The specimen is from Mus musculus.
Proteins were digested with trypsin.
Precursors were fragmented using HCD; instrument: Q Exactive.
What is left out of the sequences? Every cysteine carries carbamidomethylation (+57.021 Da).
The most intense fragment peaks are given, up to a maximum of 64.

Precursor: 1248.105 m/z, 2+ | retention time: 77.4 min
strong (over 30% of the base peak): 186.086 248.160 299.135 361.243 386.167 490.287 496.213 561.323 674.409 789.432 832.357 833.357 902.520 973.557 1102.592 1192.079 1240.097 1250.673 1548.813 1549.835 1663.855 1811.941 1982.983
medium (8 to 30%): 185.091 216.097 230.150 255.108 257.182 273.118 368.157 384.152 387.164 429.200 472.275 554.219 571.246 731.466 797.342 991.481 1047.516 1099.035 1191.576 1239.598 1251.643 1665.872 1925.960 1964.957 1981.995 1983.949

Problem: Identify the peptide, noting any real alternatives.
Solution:
1) (ac)-AANSQGNFDGK(gg)FEALDLAELTK [near certain]

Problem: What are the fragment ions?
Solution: y_2 = 248.160, y_3 = 361.243, y_4 = 490.287, y_5 = 561.323, y_6 = 674.409, y_7 = 789.432, y_8 = 902.520, y_9 = 973.557, y_10 = 1102.592, y_13 = 1548.813, y_14 = 1663.855, y_17 = 1981.995, y_17++ = 991.481, y_19++ = 1099.035, y_21++ = 1191.576, b_2 = 185.091, b_3 = 299.135, b_4 = 386.167, b_6 = 571.246, b_8 = 832.357, b_14++ = 797.342, y_2-H2O = 230.150, y_4-H2O = 472.275, y_17-NH3 = 1964.957, b_4-H2O = 368.157, b_5-H2O = 496.213, b_6-NH3 = 554.219, parent-NH3++ = 1239.598, int. AN = 186.086, int. SQ = 216.097, int. ANS-H2O = 255.108, int. ANS = 273.118, int. NSQG = 387.164, int. EALD = 429.200, b_8 isotope = 833.357, y_21++ isotope = 1192.079, parent-NH3++ isotope = 1240.097

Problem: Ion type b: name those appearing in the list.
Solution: b2, b3, b4, b6, b8 and b14.

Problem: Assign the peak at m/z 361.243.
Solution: At m/z 361.243: y_3, corresponding to the last 3 residues (LTK), charge 1+.